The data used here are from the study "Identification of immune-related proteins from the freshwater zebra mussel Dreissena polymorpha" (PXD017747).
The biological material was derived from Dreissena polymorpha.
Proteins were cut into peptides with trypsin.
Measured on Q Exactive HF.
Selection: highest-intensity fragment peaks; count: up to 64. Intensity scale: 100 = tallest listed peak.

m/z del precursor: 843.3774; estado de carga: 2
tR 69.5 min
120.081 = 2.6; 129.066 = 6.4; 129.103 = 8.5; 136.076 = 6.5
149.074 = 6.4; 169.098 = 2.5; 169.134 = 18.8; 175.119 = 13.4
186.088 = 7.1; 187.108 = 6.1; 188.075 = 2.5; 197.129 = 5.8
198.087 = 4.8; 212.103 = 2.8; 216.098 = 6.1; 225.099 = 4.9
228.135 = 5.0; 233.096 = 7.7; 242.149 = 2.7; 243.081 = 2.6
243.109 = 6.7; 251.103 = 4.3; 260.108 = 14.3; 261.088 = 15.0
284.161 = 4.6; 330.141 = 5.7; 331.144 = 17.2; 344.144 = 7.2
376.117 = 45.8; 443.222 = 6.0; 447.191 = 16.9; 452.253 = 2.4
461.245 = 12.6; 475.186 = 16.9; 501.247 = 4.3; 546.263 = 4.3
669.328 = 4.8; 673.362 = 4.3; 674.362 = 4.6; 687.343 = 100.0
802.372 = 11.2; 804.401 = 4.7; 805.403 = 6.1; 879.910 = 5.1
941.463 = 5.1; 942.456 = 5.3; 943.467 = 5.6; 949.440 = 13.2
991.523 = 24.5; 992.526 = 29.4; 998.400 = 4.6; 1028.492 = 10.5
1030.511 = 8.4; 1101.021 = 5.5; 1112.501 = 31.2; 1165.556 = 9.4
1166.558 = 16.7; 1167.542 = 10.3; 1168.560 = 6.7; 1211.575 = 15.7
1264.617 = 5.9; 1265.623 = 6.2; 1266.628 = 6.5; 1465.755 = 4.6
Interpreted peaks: 120.08 (imm F); 129.07 (AG internal); 136.08 (imm Y); 175.12 (y1); 233.10 (a2); 243.08 (b2-H2O); 261.09 (b2); 344.14 (EDV internal); 376.12 (b3); 447.19 (a4); 461.25 (y5); 475.19 (b4); 669.33 (y7-H2O); 687.34 (y7); 802.37 (y8); 949.44 (y9); 1112.50 (y10); 1211.58 (y11)
What it could be: {"MEDVVYFDPEGTAGR": 0.99}
Elemental formula: C73H108N18O26S; Mass error: -0.0 ppm; Cleavages seen: 9 of 14; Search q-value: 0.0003; Protein: Uncharacterized protein (DPMN_120487, A0A9D4GJW0); Position in protein: 37-51; Order not fixed by the main ion series: M1-E2, P9-E10, G11-G14